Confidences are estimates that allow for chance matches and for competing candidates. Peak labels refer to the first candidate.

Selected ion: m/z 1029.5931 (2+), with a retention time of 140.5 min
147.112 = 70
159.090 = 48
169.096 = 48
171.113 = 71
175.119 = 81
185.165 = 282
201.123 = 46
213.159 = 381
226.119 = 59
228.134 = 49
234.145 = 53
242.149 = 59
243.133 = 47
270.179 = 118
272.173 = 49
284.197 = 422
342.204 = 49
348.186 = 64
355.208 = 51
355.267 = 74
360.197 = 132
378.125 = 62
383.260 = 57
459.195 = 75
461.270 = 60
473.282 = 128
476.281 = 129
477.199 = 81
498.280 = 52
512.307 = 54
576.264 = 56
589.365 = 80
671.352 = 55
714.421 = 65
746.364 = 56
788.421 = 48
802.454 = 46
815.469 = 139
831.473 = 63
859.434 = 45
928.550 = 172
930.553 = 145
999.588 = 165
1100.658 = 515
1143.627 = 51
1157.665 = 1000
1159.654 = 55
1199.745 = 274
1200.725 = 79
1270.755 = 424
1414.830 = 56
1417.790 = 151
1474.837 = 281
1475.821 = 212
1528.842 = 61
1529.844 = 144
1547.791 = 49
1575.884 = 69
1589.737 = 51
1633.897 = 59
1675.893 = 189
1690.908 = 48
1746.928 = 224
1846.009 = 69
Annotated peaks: y1 = 175.119 | y3 = 360.197 | y4 = 473.282 | y6 = 714.421 | y7 = 815.469 | y8 = 928.550 | y9 = 999.588 | y10 = 1100.658 | y11 = 1157.665 | y12 = 1270.755 | y13 = 1417.790 | y14 = 1474.837 | y15 = 1575.884 | y18 = 1746.928 | y19 = 1846.009 | b2 = 213.159 | b9 = 788.421 | a2 = 185.165 | int(IG) = 171.113 | int(LN) = 228.134 | int(QL) = 242.149 | int(LVG) = 270.179
Best hit: VLVGGGTGFIGTALTQLLNAR
ID confidence: 99%
PTMs: none
Elemental formula: C92H156N26O27
Bond coverage: 15 of 20
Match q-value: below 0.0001
Protein's organism: Homo sapiens
Order taken from the database: V1-L2, Q16-L17, N19-A20

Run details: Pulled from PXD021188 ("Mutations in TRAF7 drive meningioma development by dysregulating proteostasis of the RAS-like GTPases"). Taxon: Homo sapiens. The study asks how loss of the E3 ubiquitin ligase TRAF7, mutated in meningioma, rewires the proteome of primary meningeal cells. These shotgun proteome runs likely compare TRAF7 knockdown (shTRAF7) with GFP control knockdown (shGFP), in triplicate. Recorded for this sample: material: primary meningeal cells; extract: tryptic digest, total proteome. Digestion was done with trypsin. Recorded on Q Exactive HF.